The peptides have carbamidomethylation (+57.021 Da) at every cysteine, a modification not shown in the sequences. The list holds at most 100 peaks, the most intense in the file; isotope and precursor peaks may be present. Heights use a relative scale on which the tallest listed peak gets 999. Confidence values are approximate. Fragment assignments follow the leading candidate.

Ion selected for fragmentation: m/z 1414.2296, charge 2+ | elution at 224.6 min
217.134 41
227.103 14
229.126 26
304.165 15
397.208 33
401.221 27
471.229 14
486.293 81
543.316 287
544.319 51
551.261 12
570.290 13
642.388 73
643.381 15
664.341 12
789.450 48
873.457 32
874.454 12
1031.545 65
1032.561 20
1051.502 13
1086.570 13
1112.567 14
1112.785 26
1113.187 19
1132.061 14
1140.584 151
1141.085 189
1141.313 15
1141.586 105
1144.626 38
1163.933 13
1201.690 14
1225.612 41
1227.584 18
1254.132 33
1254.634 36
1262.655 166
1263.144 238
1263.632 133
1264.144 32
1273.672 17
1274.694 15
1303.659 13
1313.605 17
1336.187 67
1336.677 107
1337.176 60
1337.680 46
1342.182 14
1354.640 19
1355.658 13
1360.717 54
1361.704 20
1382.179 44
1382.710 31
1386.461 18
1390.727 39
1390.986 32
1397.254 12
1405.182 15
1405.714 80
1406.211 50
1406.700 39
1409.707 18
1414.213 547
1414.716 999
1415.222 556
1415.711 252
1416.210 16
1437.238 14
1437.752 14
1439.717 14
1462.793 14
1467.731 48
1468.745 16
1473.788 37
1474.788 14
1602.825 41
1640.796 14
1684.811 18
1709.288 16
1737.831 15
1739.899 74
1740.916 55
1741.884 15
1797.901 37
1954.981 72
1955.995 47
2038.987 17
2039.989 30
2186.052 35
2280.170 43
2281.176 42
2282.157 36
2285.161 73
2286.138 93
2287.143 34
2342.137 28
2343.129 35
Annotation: 227.103 = internal PE, 304.165 = b3, 397.208 = internal GPLE, 401.221 = b4, 486.293 = y4, 543.316 = y5, 544.319 = y5 isotope, 570.290 = internal PFPEV, 642.388 = y6, 789.450 = y7, 873.457 = b8, 874.454 = b8 isotope, 1031.545 = y9, 1132.061 = y20-NH3²⁺, 1140.584 = y20²⁺, 1141.085 = y20²⁺ isotope, 1141.586 = y20²⁺ 2nd isotope, 1144.626 = y10, 1225.612 = b11, 1254.132 = y22-NH3²⁺, 1254.634 = y22-NH3²⁺ isotope, 1262.655 = y22²⁺, 1273.672 = y11, 1336.187 = y23²⁺, 1336.677 = y23²⁺ isotope, 1337.176 = y23²⁺ 2nd isotope, 1337.680 = y23²⁺ 3rd isotope, 1354.640 = b12, 1360.717 = y12, 1405.714 = precursor-NH3²⁺, 1406.211 = precursor-NH3²⁺ isotope, 1414.213 = precursor²⁺, 1414.716 = precursor²⁺ isotope, 1415.222 = precursor²⁺ 2nd isotope, 1415.711 = precursor²⁺ 3rd isotope, 1467.731 = b13, 1468.745 = b13 isotope, 1473.788 = y13, 1474.788 = y13 isotope, 1602.825 = y14, 1739.899 = y15, 1740.916 = y15 isotope, 1954.981 = y17, 1955.995 = y17 isotope, 2038.987 = b18, 2039.989 = b18 isotope, 2186.052 = b19, 2280.170 = y20, 2281.176 = y20 isotope, 2285.161 = b20, 2342.137 = b21, 2343.129 = b21 isotope
Proposed peptide: GVFPFPEVSQHELSEINQFVGPLEK - 90%
PTMs: none | Chemical formula: C131H195N31O39 | Matched intensity: 79% | Bond coverage: 16 of 24 | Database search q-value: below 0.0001 | From protein: Complex I assembly factor ACAD9, mitochondrial (Acad9, Q8JZN5) | Residues: 56-80 | Order not shown by the fragments: G1-V2, P6-V8, S9-Q10, N17-Q18, P22-K25

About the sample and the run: organism=Mus musculus. Proteins were cut into peptides with trypsin. Setup: Q Exactive, HCD.